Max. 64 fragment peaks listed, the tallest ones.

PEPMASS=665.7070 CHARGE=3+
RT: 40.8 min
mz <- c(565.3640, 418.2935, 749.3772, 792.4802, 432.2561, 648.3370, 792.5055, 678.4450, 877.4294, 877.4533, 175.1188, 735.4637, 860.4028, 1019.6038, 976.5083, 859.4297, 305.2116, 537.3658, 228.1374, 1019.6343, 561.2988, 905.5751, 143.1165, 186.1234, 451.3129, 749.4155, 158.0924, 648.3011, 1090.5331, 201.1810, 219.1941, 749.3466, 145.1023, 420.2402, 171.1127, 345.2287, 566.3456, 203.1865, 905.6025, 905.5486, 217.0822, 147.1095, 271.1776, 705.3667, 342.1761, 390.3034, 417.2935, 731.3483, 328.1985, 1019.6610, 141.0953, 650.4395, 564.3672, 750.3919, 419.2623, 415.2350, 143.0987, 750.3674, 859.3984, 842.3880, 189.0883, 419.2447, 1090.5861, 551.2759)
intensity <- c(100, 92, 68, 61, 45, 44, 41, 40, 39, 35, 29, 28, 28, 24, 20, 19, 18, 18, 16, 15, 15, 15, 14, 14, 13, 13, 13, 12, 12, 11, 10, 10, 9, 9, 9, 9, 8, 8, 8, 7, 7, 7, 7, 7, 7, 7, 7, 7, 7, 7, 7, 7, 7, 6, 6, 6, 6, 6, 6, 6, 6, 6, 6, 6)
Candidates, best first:
#1 [iTRAQ8plex]-LFIGGLNVQTSESGLR (prob. 0.99)
Mods: an iTRAQ 8-plex tag on the N-terminus; Monoisotopic mass: 1994.1103 Da; Explained intensity: 69%; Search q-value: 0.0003; Protein: RRM domain-containing protein (HNRNPA0, A0ABI7YT43); Organism: Felis catus; Stretches of unproven order: G14-L15
Ion assignments: 565.3640 (b2+); 418.2935 (b1+); 749.3772 (y7+); 792.4802 (b5+); 432.2561 (y4+); 648.3370 (y6+); 678.4450 (b3+); 877.4294 (y8+); 175.1188 (y1+); 735.4637 (b4+); 860.4028 (y8-NH3+); 976.5083 (y9+); 859.4297 (y8-H2O+); 305.2116 (cleaved tag); 537.3658 (a2+); 1019.6343 (b7+); 561.2988 (y5+); 905.5751 (b6+); 143.1165 (internal IG-CO); 158.0924 (y1-NH3+); 1090.5331 (y10+); 171.1127 (internal IG); 345.2287 (y3+); 217.0822 (internal SE); 271.1776 (y2-NH3+); 342.1761 (internal NVQ); 390.3034 (a1+); 328.1985 (y3-NH3+); 415.2350 (y4-NH3+); 189.0883 (internal TS)

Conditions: In terms of species, the sample is from Felis catus. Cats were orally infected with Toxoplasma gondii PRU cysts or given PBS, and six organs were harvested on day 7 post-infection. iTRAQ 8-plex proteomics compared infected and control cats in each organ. The peptides come from proteins digested with trypsin. Note that the instrument was TripleTOF 5600.